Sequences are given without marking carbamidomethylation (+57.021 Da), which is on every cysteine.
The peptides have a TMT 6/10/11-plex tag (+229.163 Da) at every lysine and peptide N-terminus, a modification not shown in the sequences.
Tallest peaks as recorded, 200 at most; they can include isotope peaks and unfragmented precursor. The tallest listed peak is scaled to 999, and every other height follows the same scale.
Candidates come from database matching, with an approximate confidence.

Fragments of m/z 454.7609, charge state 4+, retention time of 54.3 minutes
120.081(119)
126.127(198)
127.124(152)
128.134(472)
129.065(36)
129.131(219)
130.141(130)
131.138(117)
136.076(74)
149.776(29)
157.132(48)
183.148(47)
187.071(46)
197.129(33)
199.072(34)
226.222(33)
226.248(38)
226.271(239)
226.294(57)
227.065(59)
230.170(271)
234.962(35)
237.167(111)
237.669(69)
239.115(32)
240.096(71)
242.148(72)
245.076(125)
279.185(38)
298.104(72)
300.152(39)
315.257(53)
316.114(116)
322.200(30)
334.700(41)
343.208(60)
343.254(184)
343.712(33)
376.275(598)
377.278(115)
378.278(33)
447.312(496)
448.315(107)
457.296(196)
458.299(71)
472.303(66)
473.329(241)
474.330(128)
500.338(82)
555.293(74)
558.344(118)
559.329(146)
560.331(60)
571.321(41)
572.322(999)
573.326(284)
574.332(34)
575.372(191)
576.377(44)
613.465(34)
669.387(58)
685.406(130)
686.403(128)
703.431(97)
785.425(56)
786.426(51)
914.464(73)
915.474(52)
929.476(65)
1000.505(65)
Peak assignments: reporter ion (126.127), reporter ion (127.124), reporter ion (128.134), reporter ion (129.131), reporter ion (130.141), reporter ion (131.138), int(DA) (187.071), int(ED-H2O) (227.065), whole tag (230.170), int(LQ) (242.148), int(ED) (245.076), int(EDA-H2O) (298.104), int(DAL) (300.152), a1 (315.257), int(EDA) (316.114), b1 (343.254), y1 (376.275), y1 13C (377.278), y1 13C2 (378.278), y2 (447.312), y2 13C (448.315), b2 (457.296), b2 13C (458.299), b3-NH3 (555.293), y3-NH3 (558.344), b3 (572.322), b3 13C (573.326), b3 13C2 (574.332), y3 (575.372), y3 13C (576.377), b4 (685.406), y4 (703.431), b6 (929.476), b7 (1000.505)
First choice: LNDLEDALQQAK
How sure: secure
Mods: only the fixed ones
Monoisotopic mass: 1815.0144 Da
Error: +0.1 ppm
Explained intensity: 71%
Protein: Keratin, type II cytoskeletal 1 (KRT1, P04264)
Organism: Homo sapiens
Measured neutral mass: 1815.014 Da

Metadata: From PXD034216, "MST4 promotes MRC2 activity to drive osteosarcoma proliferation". Biological source: Homo sapiens. Sample details: strain: SaOS-2; material: osteosarcoma cells; tmt mix: MST4 overexpression and empty vector control, three replicates each. Cleaved with trypsin. Run on Orbitrap Fusion, fragmented with HCD.